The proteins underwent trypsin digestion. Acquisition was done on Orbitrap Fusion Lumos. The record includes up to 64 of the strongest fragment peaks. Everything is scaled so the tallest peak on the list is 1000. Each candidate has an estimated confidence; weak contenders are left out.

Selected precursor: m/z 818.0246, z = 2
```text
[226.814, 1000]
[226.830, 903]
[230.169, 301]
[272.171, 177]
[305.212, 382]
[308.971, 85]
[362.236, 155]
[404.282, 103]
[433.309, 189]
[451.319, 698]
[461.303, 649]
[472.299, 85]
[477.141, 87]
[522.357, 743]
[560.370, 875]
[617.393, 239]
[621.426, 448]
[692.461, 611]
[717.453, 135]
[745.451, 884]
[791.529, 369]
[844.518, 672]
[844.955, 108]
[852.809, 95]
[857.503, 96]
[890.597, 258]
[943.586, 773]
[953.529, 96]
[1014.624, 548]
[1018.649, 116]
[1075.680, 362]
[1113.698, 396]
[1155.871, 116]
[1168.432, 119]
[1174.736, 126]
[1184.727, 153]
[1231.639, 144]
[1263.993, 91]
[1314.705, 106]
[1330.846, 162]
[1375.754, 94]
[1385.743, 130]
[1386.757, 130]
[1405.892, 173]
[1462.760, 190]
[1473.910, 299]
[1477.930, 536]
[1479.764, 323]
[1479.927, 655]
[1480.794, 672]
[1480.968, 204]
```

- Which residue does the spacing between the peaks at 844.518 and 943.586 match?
  Gap of 99.068 observed, consistent with residue mass 99.068 for valine (V).

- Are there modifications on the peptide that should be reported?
  Yes, a TMTpro tag on the N-terminus and a TMTpro tag on K11.

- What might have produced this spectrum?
  [+304.2071]-GVVGQVVAVAK[+304.2071]
Confidence in the match: 99%
Could also be: nothing close

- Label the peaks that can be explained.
  305.212 (intact tag), 362.236 (b1), 433.309 (a2), 451.319 (y1), 461.303 (b2), 522.357 (y2), 560.370 (b3), 617.393 (b4), 621.426 (y3), 692.461 (y4), 717.453 (a5), 745.451 (b5), 791.529 (y5), 844.518 (b6), 890.597 (y6), 943.586 (b7), 1014.624 (b8), 1018.649 (y7), 1075.680 (y8), 1113.698 (b9), 1174.736 (y9), 1184.727 (b10)

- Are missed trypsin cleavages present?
  Count: 0.

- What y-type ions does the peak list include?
  y1, y2, y3, y4, y5, y6, y7, y8 and y9.

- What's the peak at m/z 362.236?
  The ion b1 accounts for m/z 362.236: the first residue (G), charge 1+.

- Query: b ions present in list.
  b1, b2, b3, b4, b5, b6, b7, b8, b9 and b10.